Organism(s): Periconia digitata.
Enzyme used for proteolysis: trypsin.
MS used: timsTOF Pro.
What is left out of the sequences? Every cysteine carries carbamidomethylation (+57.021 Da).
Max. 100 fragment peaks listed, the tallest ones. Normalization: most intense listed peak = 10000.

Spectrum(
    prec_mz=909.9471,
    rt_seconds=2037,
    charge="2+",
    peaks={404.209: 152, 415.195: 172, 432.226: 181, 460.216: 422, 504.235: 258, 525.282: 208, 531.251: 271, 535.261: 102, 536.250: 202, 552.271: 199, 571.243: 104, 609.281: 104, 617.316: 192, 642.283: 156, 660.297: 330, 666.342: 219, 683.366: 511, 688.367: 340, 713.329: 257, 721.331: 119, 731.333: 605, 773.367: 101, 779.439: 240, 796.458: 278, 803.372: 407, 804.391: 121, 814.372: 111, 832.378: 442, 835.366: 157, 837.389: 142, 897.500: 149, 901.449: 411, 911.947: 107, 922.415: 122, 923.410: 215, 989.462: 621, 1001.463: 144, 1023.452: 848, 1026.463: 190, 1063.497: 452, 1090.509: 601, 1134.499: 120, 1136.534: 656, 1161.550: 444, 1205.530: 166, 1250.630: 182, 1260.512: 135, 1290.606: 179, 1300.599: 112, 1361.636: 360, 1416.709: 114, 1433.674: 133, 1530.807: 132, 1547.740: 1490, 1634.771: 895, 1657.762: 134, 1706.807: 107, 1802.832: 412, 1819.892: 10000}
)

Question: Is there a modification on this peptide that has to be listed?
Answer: No, there is none to report.

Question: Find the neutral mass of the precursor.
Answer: Subtract 1.00728 from the m/z and multiply the result by 2: 1817.880 Da.

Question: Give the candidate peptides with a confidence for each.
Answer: LASPSNLITSNWMQEK
Match confidence: almost certain, 99%

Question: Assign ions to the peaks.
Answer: [(1547.740, "y13"), (1634.771, "y14"), (1023.452, "y8"), (1136.534, "y9"), (683.366, "b7"), (901.449, "parent-17^2+"), (796.458, "b8"), (779.439, "b8-17"), (666.342, "b7-17"), (552.271, "b6-18"), (835.366, "y6"), (404.209, "y3"), (897.500, "b9"), (1433.674, "y12-17"), (922.415, "y7"), (721.331, "y5"), (535.261, "y4")]